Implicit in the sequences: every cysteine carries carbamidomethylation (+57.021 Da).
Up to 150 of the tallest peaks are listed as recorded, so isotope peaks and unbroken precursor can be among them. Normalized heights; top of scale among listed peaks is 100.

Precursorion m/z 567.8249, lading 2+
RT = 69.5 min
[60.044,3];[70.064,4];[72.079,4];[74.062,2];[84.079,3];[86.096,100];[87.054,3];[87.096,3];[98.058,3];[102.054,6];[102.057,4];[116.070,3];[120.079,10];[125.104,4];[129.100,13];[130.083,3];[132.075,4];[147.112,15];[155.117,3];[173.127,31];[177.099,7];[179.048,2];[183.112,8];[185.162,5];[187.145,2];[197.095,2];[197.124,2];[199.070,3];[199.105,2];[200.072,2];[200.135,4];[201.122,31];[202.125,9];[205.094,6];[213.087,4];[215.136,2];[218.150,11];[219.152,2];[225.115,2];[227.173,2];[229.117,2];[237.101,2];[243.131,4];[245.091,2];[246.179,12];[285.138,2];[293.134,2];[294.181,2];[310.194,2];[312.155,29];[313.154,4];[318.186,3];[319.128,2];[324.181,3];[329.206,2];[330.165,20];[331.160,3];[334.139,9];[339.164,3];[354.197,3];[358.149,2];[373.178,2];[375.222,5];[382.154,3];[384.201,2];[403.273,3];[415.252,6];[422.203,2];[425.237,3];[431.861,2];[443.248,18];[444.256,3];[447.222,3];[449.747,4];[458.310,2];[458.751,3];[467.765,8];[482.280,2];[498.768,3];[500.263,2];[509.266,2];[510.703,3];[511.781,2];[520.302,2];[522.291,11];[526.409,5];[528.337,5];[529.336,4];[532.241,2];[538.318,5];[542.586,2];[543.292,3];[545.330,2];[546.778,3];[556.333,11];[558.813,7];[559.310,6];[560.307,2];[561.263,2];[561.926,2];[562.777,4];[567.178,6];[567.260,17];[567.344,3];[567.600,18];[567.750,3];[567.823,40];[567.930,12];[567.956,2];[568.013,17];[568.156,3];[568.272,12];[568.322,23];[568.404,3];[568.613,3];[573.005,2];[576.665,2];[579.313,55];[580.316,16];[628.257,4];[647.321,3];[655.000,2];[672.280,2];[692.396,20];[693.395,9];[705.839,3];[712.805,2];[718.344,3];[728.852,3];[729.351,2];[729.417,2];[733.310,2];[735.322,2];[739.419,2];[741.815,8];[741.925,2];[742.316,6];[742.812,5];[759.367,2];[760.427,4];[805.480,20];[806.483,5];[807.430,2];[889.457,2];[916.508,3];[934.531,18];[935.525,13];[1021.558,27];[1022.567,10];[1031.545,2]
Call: LSELLGFEVK (confident, 99%)
Elemental formula: C53H87N11O16
Calculated monoisotopic mass: 1133.6332 Da
Error: +1.8 ppm
Cleavages seen: 9 of 9
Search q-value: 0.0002
Source protein: Phosphoglycerate kinase (L484_003013, W9QWX1)
Protein positions: 84-93
Observed mass: 1133.635 Da
Ions assigned:
  60.044 immonium S
  72.079 immonium V
  86.096 immonium L/I
  102.054 immonium E
  120.079 immonium F
  129.100 y1-H2O
  130.083 y1-NH3
  147.112 y1
  173.127 a2
  183.112 b2-H2O
  201.122 b2
  202.125 b2 M+1
  227.173 internal-LL
  229.117 internal-EV
  246.179 y2
  312.155 b3-H2O
  330.165 b3
  334.139 internal-GFE
  375.222 y3
  415.252 a4
  425.237 b4-H2O
  443.248 b4
  447.222 internal-LGFE
  467.765 y8++
  522.291 y4
  528.337 a5
  529.336 a5 M+1
  538.318 b5-H2O
  556.333 b5
  558.813 p-H2O++
  559.310 p-H2O++ M+1
  567.823 p++
  579.313 y5
  580.316 y5 M+1
  692.396 y6
  693.395 y6 M+1
  760.427 b7
  805.480 y7
  806.483 y7 M+1
  889.457 b8
  916.508 y8-H2O
  934.531 y8
  1021.558 y9
  1022.567 y9 M+1

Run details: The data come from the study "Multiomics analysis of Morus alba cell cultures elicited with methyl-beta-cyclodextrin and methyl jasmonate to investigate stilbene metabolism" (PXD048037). The material is from Morus alba. Conditions of this sample: material: suspension culture cells; extract: total protein, phenol extraction, tryptic digest; time: 48 h. The proteins had been digested by trypsin. The fragmentation method was CID, and the measurements were made on 6550 iFunnel Q-TOF LC/MS.